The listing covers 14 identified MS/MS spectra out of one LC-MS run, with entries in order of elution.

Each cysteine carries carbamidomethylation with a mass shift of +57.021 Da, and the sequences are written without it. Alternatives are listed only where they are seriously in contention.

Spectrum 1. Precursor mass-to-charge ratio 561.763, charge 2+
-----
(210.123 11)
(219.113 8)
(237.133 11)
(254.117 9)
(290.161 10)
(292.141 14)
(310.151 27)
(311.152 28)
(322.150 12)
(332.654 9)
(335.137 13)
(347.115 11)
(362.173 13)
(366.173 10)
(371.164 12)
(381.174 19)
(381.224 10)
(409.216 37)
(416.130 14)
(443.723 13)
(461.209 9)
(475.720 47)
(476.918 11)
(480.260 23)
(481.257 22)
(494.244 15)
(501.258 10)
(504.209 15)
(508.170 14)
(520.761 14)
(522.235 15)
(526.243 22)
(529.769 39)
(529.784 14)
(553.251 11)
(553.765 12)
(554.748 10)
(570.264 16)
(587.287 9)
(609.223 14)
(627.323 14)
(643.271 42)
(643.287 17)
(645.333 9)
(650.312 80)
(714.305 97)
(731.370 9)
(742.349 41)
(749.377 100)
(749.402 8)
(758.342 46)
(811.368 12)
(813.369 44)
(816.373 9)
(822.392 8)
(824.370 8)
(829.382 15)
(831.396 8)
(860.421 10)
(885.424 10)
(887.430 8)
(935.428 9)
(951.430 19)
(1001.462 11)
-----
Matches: {"ATHVAFDSM(ox)K": "confident"}
Explained peaks: y7-CH4SO 749.38, y6 714.31, y6-CH4SO 650.31, y8^2 475.72, y7 813.37, y5 643.27, b7 742.35, b4 409.22, b3 310.15, b5 480.26, y9^2 526.24, y3 381.17, b8 829.38, y9-CH4SO^2 494.24, b6 627.32, b3-H2O 292.14, y8-CH4SO^2 443.72, b8-H2O 811.37, precursor-NH3^2 553.25, a4 381.22

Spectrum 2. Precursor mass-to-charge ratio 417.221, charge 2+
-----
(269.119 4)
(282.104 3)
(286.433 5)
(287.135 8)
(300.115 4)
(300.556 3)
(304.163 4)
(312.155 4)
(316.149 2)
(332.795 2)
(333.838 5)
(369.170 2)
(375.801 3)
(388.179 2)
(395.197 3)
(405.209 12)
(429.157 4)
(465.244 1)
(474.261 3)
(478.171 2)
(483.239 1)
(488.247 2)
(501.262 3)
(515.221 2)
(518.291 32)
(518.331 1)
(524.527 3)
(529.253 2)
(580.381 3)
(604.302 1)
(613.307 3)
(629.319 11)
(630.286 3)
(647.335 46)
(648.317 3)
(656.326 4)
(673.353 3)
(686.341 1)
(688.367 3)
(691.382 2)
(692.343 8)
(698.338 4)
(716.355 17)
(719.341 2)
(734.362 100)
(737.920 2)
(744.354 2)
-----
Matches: {"VSELTER": "confident"}
Explained peaks: y6 734.36, y5 647.34, y4 518.29, y6-H2O 716.36, y3 405.21, y5-H2O 629.32, y2-NH3 287.14, y2 304.16, y4-NH3 501.26, y3-NH3 388.18, b3 316.15

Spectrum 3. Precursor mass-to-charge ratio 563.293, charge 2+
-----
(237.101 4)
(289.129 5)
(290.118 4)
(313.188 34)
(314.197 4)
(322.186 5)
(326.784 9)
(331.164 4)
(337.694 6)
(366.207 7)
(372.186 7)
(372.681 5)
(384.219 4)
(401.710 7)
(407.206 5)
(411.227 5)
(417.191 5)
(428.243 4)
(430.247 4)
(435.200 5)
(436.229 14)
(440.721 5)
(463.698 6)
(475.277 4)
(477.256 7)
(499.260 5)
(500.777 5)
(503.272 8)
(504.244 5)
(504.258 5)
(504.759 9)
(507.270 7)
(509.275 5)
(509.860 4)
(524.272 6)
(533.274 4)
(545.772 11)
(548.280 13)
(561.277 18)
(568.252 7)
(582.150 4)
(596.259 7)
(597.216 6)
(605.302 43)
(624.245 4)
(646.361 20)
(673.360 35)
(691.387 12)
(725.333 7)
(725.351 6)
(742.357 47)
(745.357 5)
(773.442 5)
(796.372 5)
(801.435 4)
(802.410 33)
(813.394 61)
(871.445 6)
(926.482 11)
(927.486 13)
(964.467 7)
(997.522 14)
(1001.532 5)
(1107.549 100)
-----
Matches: {"QALAHGLQCK": "confident"}
Explained peaks: y7 813.39, y6 742.36, y5 605.30, b7-H2O 673.36, b3 313.19, b8-NH3 802.41, b6-NH3 561.28, y9 997.52, int. HGLQ 436.23, y8+i 927.49, y4 548.28, b7 691.39, y8 926.48, b5-H2O 503.27, b8-NH3^2 401.71, y6-NH3 725.33, b4-H2O 366.21, y7^2 407.21, y9^2 499.26, b5-NH3 504.26, y2-H2O 289.13, y3-H2O 417.19, y3 435.20, int. LAH 322.19, y7-NH3 796.37, y2-NH3 290.12, b8-H2O 801.44, b4 384.22

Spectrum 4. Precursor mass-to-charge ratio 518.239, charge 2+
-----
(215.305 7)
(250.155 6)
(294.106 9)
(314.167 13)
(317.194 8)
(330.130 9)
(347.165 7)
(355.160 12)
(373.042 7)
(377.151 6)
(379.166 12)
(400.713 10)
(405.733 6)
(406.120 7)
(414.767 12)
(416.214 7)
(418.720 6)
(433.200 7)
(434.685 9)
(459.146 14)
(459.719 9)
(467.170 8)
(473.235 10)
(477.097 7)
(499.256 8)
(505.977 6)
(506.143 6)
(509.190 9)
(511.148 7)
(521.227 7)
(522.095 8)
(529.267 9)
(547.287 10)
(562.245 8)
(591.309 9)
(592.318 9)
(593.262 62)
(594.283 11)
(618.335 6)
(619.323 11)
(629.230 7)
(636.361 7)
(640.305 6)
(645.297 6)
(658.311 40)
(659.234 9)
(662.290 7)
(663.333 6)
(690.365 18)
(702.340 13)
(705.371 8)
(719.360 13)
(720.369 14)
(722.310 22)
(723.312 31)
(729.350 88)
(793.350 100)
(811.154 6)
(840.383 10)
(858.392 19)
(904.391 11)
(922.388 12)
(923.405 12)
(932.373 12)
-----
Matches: {"LEAEM(ox)EAAR": "confident"}
Explained peaks: y7 793.35, y7-CH4SO 729.35, y5 593.26, y6-CH4SO 658.31, y6 722.31, y8-CH4SO 858.39, b3 314.17, y8 922.39, y8-H2O 904.39, int. EAE 330.13, y5-CH4SO 529.27, y3 317.19

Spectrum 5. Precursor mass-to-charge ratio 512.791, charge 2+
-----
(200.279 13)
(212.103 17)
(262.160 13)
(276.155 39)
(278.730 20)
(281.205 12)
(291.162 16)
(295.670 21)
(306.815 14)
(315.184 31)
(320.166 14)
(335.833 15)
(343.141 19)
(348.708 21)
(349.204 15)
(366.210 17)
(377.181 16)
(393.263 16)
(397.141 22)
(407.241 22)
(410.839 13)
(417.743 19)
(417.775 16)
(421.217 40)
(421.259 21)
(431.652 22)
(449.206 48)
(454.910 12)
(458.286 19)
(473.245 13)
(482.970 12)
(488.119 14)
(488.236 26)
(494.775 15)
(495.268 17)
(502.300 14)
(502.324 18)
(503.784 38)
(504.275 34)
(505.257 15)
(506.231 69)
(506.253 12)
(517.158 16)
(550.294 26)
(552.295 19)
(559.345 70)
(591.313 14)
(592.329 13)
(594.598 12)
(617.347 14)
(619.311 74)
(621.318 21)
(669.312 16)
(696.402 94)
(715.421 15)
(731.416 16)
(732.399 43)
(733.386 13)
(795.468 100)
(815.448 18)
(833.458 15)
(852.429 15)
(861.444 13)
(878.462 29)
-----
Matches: {"QTVHGILEK": "confident"}
Explained peaks: y7 795.47, y6 696.40, b6-NH3 619.31, y5 559.35, b5-NH3 506.23, b4-NH3 449.21, b7-NH3 732.40, y2 276.16, precursor-H2O^2 503.78, precursor-NH3^2 504.28, b8 878.46, int. VHGI 407.24, int. HGIL 421.26, y6^2 348.71, y4 502.32, b7-H2O^2 366.21, b2-H2O 212.10, b7-H2O 731.42, b5-H2O 505.26, b8-NH3 861.44

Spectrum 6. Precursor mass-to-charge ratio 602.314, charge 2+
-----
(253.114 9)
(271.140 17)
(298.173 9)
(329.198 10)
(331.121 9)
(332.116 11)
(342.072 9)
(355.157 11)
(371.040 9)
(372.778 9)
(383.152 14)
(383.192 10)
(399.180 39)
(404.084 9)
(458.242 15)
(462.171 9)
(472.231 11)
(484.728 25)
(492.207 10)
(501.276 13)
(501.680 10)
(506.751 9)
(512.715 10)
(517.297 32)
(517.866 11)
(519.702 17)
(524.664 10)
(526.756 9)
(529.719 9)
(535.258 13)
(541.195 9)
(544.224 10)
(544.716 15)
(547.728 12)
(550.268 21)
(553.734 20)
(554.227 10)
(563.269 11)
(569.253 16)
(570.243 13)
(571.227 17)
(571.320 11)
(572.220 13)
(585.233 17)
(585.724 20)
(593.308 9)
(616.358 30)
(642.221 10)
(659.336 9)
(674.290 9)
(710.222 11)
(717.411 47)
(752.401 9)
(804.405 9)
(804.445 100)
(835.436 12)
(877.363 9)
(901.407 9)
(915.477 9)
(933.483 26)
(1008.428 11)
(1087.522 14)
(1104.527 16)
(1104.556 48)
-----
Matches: {"VGNESTVQELK": "confident"}
Explained peaks: y7 804.45, y10 1104.56, y6 717.41, y4 517.30, y5 616.36, y8 933.48, b6-NH3 571.23, b3 271.14, y8-H2O^2 458.24, y10-NH3 1087.52, b4-NH3 383.15, b6-H2O 570.24, precursor-H2O^2 593.31, y8-H2O 915.48

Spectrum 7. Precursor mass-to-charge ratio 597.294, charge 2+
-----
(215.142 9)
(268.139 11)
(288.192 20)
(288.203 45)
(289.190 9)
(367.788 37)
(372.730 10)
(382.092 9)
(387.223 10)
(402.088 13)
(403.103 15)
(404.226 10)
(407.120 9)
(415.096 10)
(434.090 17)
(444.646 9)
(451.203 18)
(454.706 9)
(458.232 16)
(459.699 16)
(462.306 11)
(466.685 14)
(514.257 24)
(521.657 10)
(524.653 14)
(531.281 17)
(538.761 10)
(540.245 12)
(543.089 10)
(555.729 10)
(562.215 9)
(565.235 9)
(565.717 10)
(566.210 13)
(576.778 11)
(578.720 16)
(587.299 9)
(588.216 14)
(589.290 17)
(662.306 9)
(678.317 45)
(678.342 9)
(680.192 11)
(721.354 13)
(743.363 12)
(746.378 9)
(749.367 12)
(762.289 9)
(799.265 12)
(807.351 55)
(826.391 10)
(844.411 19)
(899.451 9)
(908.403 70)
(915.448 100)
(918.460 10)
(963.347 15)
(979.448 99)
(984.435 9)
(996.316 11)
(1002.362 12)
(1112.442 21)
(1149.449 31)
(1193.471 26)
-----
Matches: {"TLATEM(ox)QDLR": "confident"}
Explained peaks: y8-CH4SO 915.45, y8 979.45, y7 908.40, y6 807.35, y5 678.32, y2 288.20, y4-NH3 514.26, y7-CH4SO 844.41, y4 531.28, y6-CH4SO 743.36, b4 387.22, b2 215.14, y7^2 454.71

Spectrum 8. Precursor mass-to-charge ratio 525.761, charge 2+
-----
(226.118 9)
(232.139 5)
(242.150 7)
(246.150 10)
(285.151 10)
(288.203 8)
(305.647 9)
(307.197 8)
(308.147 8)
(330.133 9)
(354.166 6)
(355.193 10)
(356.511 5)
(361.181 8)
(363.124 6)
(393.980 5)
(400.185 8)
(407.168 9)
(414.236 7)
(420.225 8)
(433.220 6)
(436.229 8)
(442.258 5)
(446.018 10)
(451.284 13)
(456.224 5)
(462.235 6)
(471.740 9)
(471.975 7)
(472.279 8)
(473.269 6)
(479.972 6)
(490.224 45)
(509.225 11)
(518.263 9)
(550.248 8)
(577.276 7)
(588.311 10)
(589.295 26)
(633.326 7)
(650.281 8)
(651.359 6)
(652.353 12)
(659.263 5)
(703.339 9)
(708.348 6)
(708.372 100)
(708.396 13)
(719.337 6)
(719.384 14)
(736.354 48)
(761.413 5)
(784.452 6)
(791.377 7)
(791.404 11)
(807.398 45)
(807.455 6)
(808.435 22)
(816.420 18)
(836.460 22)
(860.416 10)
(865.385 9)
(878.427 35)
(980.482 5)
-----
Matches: {"ATAAFVEDAR": "confident"}
Explained peaks: y6 736.35, y7 807.40, y4 490.22, y8 878.43, y5 589.30, y8-H2O 860.42, b3-H2O 226.12, y3 361.18, y6-NH3 719.34, b5 462.24

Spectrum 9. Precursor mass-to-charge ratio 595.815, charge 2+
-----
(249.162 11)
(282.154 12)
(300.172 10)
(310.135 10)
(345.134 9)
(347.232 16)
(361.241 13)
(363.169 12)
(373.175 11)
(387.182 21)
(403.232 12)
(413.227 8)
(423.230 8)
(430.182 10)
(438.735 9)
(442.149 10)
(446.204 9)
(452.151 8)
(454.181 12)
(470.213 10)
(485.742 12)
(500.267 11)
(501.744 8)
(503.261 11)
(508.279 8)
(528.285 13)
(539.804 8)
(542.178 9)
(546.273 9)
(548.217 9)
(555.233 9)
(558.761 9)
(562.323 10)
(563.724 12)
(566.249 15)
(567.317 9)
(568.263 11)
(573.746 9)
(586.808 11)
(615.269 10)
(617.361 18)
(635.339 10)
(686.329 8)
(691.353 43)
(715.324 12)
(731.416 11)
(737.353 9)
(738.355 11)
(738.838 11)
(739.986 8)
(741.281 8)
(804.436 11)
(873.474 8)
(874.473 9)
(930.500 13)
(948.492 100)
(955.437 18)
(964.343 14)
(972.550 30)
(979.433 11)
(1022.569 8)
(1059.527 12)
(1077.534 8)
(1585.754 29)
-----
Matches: {"LEGSLGSEALSK": "probable"}
Explained peaks: y10 948.49, y7 691.35, b4 387.18, y3 347.23, y10-H2O 930.50, y11-H2O 1059.53, y8 804.44, precursor-H2O^2 586.81, b5 500.27, y9-H2O+i 874.47, y11 1077.53, y9-H2O 873.47

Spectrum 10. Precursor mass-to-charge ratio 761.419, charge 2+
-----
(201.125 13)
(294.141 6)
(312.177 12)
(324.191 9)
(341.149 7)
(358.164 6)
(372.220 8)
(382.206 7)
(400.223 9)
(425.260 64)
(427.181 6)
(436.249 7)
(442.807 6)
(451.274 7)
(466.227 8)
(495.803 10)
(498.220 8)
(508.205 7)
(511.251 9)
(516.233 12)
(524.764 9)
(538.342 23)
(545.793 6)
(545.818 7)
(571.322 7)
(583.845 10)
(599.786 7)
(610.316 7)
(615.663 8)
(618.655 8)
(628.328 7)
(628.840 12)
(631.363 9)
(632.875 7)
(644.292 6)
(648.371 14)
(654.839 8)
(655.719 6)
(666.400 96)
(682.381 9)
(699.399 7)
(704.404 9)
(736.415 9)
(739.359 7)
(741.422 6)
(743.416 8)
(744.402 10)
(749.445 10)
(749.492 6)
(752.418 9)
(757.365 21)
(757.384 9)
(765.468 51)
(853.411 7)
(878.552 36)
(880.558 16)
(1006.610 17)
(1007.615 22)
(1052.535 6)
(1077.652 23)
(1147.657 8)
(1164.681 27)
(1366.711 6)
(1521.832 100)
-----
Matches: {"DLESAQLVQILHR": "confident"}
Explained peaks: precursor 1521.83, y5 666.40, y3 425.26, y6 765.47, y7 878.55, y10 1164.68, y4 538.34, y9 1077.65, b7 757.37, y8 1006.61, a2 201.13, y2 312.18, b5 516.23, precursor-H2O^2 752.42, y10-NH3 1147.66, b5-H2O 498.22, b7-H2O 739.36, b6 644.29, b4-H2O 427.18, b3 358.16

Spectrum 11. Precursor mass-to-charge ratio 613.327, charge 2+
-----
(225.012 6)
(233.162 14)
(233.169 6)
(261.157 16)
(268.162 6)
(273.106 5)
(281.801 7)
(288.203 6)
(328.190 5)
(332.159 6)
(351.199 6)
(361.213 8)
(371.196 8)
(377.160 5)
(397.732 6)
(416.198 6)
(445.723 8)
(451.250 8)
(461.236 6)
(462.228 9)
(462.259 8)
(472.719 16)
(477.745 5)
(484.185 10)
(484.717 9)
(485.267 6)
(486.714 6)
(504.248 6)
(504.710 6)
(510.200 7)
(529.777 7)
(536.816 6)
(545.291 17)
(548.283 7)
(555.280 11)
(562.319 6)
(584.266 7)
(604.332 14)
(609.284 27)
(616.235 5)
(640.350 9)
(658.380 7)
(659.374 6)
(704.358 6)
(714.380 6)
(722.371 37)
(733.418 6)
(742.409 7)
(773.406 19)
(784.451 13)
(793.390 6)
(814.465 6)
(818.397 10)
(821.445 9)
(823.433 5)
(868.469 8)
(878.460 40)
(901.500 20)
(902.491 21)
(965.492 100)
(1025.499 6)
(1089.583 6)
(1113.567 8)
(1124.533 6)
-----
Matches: {"LFSGVLM(ox)DLSK": "confident"}
Explained peaks: y9 965.49, y8 878.46, y6 722.37, y5 609.28, y9-CH4SO 901.50, y5-CH4SO 545.29, b2 261.16, precursor-H2O^2 604.33, a2 233.16, y7 821.45, y4 462.26, y10-NH3^2 548.28, y6-H2O 704.36, y8-CH4SO 814.47

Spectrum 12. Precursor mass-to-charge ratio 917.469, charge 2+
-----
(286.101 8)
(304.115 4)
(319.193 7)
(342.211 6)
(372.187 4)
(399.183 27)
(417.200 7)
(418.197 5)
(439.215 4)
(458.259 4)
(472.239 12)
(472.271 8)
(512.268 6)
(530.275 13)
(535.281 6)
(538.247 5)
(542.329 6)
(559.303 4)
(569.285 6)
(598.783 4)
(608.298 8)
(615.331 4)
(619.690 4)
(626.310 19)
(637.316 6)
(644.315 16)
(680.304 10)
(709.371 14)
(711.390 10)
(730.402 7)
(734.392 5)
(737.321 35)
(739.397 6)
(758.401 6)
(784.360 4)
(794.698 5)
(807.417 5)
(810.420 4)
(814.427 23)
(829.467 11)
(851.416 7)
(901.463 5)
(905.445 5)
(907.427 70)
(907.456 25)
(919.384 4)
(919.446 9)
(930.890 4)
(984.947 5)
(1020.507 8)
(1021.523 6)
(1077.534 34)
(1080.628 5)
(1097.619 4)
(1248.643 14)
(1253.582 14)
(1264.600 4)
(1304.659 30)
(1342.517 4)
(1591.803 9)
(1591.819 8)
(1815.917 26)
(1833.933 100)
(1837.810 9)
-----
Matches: {"SESILGGLGLGLGGSGCTAK": "confident"}
Explained peaks: precursor 1833.93, y10 907.43, y8 737.32, y12 1077.53, y15 1304.66, b4-H2O 399.18, b9 814.43, b7-H2O 626.31, b7 644.32, y16^2 709.37, b5 530.28, y7 680.30, y11 1020.51, b3-H2O 286.10, y3 319.19, b4 417.20, b8-H2O 739.40, b6-H2O 569.29, b5-H2O 512.27, b12 1097.62, b3 304.12

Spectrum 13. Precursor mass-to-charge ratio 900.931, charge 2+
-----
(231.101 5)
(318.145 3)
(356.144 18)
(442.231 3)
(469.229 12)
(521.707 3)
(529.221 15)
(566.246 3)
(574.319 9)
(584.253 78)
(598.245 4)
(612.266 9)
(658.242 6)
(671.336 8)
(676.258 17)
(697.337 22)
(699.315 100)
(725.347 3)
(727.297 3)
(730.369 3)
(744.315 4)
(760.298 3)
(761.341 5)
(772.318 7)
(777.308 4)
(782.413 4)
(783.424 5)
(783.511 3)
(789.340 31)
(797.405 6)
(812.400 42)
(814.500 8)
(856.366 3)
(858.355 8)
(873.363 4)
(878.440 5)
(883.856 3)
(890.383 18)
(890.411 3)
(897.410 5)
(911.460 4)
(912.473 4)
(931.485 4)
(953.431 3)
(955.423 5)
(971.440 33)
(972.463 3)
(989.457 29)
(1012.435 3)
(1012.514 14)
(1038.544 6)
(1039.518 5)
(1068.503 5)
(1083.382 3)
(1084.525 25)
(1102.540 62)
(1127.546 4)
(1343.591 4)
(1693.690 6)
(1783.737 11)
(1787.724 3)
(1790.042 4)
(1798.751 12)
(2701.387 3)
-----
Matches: {"GNEDIM(ox)ITVIPEEIDP": "probable"}
Explained peaks: y6 699.32, y5-H2O 584.25, b10 1102.54, y7 812.40, b9-H2O 971.44, b7 789.34, b9 989.46, b10-H2O 1084.53, b8 890.38, int. PEE 356.14, b6 676.26, b5 529.22, y9 1012.51, int. IPEE 469.23, b7-NH3 772.32, b6-H2O 658.24, b10-CH4SO 1038.54, a7 761.34, y8 911.46, b8-NH3 873.36, b7-CH4SO 725.35

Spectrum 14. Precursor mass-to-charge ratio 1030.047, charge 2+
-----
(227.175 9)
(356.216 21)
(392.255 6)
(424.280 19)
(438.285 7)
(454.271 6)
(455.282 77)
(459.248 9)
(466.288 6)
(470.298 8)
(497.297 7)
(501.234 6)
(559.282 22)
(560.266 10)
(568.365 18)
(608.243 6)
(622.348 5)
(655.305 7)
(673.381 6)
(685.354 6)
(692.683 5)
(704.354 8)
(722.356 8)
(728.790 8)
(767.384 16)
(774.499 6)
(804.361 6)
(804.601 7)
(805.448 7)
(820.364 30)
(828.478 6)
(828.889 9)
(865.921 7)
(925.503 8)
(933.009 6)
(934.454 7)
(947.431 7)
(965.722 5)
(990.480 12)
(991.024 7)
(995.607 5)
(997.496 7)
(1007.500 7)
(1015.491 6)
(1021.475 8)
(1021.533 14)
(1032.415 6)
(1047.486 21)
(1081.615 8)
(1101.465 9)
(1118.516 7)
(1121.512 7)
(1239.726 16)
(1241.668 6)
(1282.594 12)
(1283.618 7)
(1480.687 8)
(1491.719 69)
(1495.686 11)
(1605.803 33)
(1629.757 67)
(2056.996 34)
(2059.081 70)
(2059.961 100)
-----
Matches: {"ELLVLPIYANLPSDM(ox)QAR": "probable"}
Explained peaks: b4 455.28, precursor 2059.08, y13 1491.72, y7 820.36, int. PIYAN 559.28, b3 356.22, y9 1047.49, b5 568.37, b11 1239.73, precursor-NH3^2 1021.53, y10 1118.52

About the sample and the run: Organism of origin: Bos taurus. Conditions of this sample: strain: Holstein (donor dams); material: pooled embryos; setting: developed in vivo; time: blastocyst. The peptides result from digestion with trypsin. Source instrument: timsTOF Pro.